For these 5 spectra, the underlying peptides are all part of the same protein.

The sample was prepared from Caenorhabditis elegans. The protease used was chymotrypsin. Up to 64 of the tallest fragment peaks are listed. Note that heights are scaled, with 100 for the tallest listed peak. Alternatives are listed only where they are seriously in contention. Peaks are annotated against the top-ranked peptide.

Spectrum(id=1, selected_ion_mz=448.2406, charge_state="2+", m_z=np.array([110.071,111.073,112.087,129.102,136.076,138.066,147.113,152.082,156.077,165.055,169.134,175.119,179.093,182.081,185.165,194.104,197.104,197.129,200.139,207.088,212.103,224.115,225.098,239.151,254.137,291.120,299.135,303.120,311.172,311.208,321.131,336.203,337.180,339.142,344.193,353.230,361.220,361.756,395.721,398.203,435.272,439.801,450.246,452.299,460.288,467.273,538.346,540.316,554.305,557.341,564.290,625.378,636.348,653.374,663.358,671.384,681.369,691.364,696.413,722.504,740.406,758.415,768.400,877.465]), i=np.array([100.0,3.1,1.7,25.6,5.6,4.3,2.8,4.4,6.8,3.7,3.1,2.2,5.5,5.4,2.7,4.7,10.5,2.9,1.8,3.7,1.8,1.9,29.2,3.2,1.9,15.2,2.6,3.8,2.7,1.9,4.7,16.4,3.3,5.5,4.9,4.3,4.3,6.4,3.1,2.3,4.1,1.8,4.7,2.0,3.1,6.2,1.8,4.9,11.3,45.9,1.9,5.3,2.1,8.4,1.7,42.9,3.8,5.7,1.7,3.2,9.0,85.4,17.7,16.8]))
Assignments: 361.220 [y3 +RVS]; 460.288 [y4 +V]; 557.341 [y5 +P]; 671.384 [y6 +N]; 758.415 [y7 +S]; 225.098 [b2 +HS]; 339.142 [b3 +N]; 691.364 [b6 +PVR]; 395.721 [b7^2+ +V]; 344.193 [y3-NH3]; 540.316 [y5-NH3]; 653.374 [y6-H2O]; 740.406 [y7-H2O]; 207.088 [b2-H2O]; 321.131 [b3-H2O]; 337.180 [b6-H2O^2+]; 197.104 [a2]; 169.134 [int PV-CO]; 197.129 [int PV]; 212.103 [int NP]; 299.135 [int SNP]; 311.172 [int NPV]; 353.230 [int PVR]; 398.203 [int SNPV]; 452.299 [int PVRV]; 467.273 [int NPVR]; 110.071 [H immonium]; 112.087 [R-NH3 immonium]; 111.073 [H immonium isotope]
Peptide call: HSNPVRVS - 99%

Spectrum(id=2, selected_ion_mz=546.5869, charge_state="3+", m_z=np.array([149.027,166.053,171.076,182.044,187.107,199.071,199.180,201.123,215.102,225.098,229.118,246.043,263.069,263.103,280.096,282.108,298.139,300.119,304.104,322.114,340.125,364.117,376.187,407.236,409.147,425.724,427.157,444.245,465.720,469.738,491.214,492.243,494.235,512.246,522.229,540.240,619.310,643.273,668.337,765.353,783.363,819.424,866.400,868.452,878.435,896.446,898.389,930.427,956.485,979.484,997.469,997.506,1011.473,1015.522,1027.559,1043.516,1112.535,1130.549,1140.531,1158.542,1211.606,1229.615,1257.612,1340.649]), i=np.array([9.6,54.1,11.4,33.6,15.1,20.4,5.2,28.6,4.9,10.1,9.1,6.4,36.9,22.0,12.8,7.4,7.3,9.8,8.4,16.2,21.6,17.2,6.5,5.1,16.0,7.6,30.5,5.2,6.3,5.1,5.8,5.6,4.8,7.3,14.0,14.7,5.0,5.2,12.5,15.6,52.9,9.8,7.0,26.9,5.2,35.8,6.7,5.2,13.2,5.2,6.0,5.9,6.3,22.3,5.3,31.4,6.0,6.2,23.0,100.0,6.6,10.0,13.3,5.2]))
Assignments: 166.053 [y1 +M(ox)]; 280.096 [y2 +N]; 1211.606 [y10]; 340.125 [b3 +DSH]; 427.157 [b4 +S]; 540.240 [b5 +L]; 668.337 [b6 +K]; 783.363 [b7 +D]; 896.446 [b8 +I]; 1043.516 [b9 +F]; 1158.542 [b10 +D]; 1257.612 [b11 +V]; 263.069 [y2-NH3]; 364.117 [y3-NH3]; 322.114 [b3-H2O]; 409.147 [b4-H2O]; 522.229 [b5-H2O]; 765.353 [b7-H2O]; 878.435 [b8-H2O]; 1140.531 [b10-H2O]; 1340.649 [b12-H2O]; 512.246 [a5]; 868.452 [a8]; 1015.522 [a9]; 1130.549 [a10]; 1229.615 [a11]; 187.107 [int DV-CO]; 201.123 [int SL]; 215.102 [int DV]; 225.098 [int SH]; 229.118 [int DI]; 263.103 [int FD]; 376.187 [int DIF]; 444.245 [int SLKD]; 491.214 [int DIFD]
Peptide call: DSHSLKDIFDVTNM(ox) - 99%

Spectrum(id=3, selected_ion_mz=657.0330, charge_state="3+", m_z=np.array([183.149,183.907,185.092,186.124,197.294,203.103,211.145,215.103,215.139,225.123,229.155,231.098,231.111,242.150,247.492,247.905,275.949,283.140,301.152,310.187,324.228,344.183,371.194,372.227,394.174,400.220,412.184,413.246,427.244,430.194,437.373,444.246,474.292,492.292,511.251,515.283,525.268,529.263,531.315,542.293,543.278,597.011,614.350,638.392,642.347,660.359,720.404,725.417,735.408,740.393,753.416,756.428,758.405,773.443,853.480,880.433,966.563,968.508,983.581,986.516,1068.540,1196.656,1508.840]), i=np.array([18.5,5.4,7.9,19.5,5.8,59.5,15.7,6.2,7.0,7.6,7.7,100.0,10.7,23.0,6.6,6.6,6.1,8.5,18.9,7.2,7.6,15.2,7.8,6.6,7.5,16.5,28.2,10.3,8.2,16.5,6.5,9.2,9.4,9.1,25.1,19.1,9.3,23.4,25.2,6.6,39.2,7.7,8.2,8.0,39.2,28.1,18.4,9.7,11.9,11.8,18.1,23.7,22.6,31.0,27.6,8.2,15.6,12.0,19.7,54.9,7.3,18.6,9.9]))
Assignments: 474.292 [y4]; 531.315 [y5 +G]; 660.359 [y6 +E]; 773.443 [y7 +L]; 983.581 [y9 +PL]; 492.292 [y9^2+]; 231.098 [b2 +TE]; 344.183 [b3 +I]; 543.278 [b5 +QA]; 758.405 [b7 +KS]; 986.516 [b9 +ID]; 542.293 [b10^2+ +P]; 1196.656 [b11 +L]; 642.347 [y6-H2O]; 966.563 [y9-NH3]; 525.268 [b5-H2O]; 740.393 [b7-H2O]; 371.194 [b7-NH3^2+]; 853.480 [b8-H2O]; 427.244 [b8-H2O^2+]; 968.508 [b9-H2O]; 203.103 [a2]; 515.283 [a5]; 183.149 [int PL-CO]; 186.124 [int GK]; 211.145 [int PL]; 215.103 [int DV]; 242.150 [int IQ]; 301.152 [int GKD]; 324.228 [int PLL]; 400.220 [int GKDV]; 430.194 [int EGKD]; 444.246 [int KSID]; 638.392 [int PLLEGK]
Peptide call: TEIQAKSIDPLLEGKDVL - 99%

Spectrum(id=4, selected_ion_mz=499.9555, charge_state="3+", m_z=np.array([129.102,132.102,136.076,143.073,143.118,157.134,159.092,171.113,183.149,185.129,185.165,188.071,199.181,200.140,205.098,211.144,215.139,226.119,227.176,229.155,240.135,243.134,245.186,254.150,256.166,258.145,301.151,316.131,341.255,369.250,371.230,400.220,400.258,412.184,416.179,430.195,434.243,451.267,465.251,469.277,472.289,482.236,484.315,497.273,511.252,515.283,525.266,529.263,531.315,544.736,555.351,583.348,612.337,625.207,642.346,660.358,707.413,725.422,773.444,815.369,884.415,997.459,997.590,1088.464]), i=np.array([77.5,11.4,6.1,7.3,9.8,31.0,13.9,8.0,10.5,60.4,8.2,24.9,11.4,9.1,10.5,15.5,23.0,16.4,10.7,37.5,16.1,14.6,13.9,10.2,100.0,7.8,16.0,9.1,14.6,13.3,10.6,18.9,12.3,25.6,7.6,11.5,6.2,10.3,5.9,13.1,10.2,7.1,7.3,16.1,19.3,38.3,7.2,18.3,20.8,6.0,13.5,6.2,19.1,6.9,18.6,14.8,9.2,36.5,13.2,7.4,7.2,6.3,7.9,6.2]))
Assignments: 132.102 [y1 +L]; 531.315 [y5]; 660.358 [y6 +E]; 773.444 [y7 +L]; 200.140 [b2 +AK]; 400.258 [b4 +SI]; 515.283 [b5 +D]; 258.145 [b5^2+]; 612.337 [b6 +P]; 725.422 [b7 +L]; 642.346 [y6-H2O]; 497.273 [b5-H2O]; 707.413 [b7-H2O]; 301.151 [int GKD]; 400.220 [int GKDV]; 430.195 [int EGKD]
Peptide call: AKSIDPLLEGKDVL - 99%

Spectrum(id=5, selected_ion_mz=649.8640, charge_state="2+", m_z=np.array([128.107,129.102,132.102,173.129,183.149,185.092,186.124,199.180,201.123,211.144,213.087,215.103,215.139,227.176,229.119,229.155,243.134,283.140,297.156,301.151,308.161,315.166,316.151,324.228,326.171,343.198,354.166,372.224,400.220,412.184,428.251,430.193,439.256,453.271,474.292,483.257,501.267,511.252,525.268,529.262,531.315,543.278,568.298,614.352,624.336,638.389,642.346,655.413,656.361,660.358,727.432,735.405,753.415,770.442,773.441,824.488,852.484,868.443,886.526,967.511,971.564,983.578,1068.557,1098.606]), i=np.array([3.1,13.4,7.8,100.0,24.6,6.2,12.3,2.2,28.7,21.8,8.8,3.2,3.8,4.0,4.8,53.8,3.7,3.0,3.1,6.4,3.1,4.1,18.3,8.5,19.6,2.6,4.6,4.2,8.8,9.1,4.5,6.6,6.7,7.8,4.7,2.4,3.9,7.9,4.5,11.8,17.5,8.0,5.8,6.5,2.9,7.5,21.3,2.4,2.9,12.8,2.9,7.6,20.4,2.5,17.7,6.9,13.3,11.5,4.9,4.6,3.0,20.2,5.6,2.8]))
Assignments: 132.102 [y1 +L]; 474.292 [y4 +KDV]; 531.315 [y5 +G]; 660.358 [y6 +E]; 773.441 [y7 +L]; 886.526 [y8 +L]; 983.578 [y9 +P]; 1098.606 [y10 +D]; 201.123 [b2 +SI]; 316.151 [b3 +D]; 1068.557 [b10]; 642.346 [y6-H2O]; 173.129 [a2]; 297.156 [int EGK-H2O]; 301.151 [int GKD]; 315.166 [int EGK]; 324.228 [int PLL]; 326.171 [int IDP]; 343.198 [int KDV]; 400.220 [int GKDV]; 428.251 [int LEGK]; 430.193 [int EGKD]; 439.256 [int IDPL]; 453.271 [int PLLE]; 638.389 [int PLLEGK]
Peptide call: SIDPLLEGKDVL - 99%

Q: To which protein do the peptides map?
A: ATP-dependent RNA helicase (B0511.6, O61815).

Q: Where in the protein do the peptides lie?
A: TEIQAKSIDPLLEGKDVL (92-109), AKSIDPLLEGKDVL (96-109), SIDPLLEGKDVL (98-109), HSNPVRVS (269-276), DSHSLKDIFDVTNM (480-493).

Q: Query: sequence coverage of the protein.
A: Coverage by residue: 40 of 544 (7%).